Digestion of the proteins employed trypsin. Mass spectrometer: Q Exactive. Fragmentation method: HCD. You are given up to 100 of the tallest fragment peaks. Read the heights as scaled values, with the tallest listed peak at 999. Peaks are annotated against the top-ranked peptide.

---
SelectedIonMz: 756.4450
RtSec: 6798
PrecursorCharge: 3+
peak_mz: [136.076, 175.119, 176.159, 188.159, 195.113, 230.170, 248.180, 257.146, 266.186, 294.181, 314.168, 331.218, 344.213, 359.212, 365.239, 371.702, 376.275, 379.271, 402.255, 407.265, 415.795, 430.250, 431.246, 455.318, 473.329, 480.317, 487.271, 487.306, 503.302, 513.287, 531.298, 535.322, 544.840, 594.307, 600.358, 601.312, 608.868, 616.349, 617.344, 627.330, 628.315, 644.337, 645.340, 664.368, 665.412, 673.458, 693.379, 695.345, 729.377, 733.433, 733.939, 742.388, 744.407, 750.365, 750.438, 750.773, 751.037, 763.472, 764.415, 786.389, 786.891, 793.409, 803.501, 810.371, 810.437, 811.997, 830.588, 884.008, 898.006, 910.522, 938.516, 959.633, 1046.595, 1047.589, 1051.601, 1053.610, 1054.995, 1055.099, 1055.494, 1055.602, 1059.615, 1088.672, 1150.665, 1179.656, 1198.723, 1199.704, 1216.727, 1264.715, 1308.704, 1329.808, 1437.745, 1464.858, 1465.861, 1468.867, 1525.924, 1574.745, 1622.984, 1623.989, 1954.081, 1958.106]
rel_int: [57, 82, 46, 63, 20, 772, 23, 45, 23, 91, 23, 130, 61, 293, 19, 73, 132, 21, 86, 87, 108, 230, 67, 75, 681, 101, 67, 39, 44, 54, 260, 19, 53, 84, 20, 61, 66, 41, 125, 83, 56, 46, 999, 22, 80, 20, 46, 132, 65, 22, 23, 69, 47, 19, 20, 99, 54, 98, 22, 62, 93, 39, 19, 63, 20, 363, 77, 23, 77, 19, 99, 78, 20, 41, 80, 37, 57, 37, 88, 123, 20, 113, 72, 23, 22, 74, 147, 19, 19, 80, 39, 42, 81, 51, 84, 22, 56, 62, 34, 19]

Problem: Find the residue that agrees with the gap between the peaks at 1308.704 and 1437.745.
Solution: The residue mass of glutamate (E) is 129.043, which matches the gap of 129.041.

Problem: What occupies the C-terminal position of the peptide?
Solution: Lysine, written K.

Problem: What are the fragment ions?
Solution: 376.275 is y1; 473.329 is y2; 830.588 is y3; 415.795 is y3²⁺; 959.633 is y4; 480.317 is y4²⁺; 1088.672 is y5; 544.840 is y5²⁺; 1216.727 is y6; 608.868 is y6²⁺; 1329.808 is y7; 665.412 is y7²⁺; 1525.924 is y9; 763.472 is y9²⁺; 1622.984 is y10; 811.997 is y10²⁺; 359.212 is b1; 430.250 is b2; 531.298 is b3; 645.340 is b4; 742.388 is b5; 938.516 is b7; 1051.601 is b8; 1179.656 is b9; 1308.704 is b10; 1437.745 is b11; 898.006 is b12²⁺; 455.318 is y2-H2O; 1198.723 is y6-H2O; 1199.704 is y6-NH3; 600.358 is y6-NH3²⁺; 513.287 is b3-H2O; 627.330 is b4-H2O; 628.315 is b4-NH3; 331.218 is a1; 402.255 is a2; 503.302 is a3; 617.344 is a4; 910.522 is a7; 750.438 is precursor-H2O³⁺; 750.773 is precursor-NH3³⁺; 195.113 is int(PP); 294.181 is int(PPV); 407.265 is int(PPVI); 487.306 is int(EK[TMT6plex]); 535.322 is int(PPVIQ); 616.349 is int(EEK[TMT6plex]); 664.368 is int(PPVIQE); 744.407 is int(QEEK[TMT6plex]); 230.170 is intact tag; 1623.989 is y10 M+1

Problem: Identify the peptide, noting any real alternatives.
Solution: [TMT6plex]-EATNPPVIQEEK[TMT6plex]PK[TMT6plex] 99%